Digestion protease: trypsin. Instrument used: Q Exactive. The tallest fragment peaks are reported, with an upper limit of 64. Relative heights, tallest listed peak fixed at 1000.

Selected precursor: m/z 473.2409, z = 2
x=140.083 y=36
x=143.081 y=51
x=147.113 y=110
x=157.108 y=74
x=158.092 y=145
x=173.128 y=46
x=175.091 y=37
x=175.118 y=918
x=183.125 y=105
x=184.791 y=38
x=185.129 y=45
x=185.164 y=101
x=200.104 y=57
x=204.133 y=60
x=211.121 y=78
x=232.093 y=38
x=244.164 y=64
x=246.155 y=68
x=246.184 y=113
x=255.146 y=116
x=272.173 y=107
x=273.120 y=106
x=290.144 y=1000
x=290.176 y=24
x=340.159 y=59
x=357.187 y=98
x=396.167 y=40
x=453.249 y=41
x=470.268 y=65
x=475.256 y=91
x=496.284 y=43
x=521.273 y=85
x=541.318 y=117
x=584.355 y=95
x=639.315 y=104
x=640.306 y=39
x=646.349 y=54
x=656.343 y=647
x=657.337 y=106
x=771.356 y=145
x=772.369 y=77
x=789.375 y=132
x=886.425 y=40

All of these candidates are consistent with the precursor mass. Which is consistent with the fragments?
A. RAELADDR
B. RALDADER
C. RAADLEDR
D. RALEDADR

Candidate A. b and y ions that find a matching peak: 8 for A, 3 for B, 5 for C and 6 for D.

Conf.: firm, 99%
Annotated peaks: 157.11 is y1-H2O; 158.09 is y1-NH3; 175.12 is y1; 185.13 is internal-LA; 211.12 is b2-NH3; 273.12 is y2-NH3; 290.14 is y2; 340.16 is b3-NH3; 357.19 is b3; 453.25 is b4-NH3; 470.27 is b4; 541.32 is b5; 639.32 is b6-NH3; 656.34 is b6; 771.36 is b7; 789.38 is y7